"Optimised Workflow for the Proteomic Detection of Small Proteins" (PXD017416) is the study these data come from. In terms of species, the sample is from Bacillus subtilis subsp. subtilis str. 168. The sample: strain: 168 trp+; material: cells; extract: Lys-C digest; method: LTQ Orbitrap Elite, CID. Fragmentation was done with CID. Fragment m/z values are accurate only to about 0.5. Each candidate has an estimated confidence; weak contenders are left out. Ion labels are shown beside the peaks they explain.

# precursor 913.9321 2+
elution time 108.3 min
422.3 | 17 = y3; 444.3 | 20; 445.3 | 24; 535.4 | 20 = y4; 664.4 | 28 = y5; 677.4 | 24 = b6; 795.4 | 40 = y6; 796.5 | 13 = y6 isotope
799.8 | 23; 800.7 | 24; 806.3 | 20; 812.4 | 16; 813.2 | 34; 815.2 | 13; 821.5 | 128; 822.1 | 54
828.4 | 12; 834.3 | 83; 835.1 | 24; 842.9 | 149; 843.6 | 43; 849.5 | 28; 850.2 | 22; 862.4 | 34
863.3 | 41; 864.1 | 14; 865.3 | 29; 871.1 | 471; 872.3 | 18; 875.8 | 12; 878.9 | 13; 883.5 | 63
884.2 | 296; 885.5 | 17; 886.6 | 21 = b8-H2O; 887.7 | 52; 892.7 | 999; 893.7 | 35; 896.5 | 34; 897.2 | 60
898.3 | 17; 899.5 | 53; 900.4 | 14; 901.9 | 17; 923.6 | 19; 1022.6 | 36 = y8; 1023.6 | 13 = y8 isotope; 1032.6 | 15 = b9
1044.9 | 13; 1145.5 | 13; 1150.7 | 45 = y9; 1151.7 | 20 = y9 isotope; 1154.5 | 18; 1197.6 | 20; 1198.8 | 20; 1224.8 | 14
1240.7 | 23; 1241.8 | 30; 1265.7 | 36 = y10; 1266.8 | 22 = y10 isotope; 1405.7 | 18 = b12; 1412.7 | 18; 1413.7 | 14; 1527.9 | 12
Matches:
1) TPTDFDQVQMEIQFK (probable)
Mods: none; Calculated mass: 1825.8557 Da; Error: -3.3 ppm; Share of listed intensity explained: 10%; Backbone bonds with an ion: 7 of 14; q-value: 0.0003; Species: Bacillus subtilis; Measured neutral mass: 1825.850 Da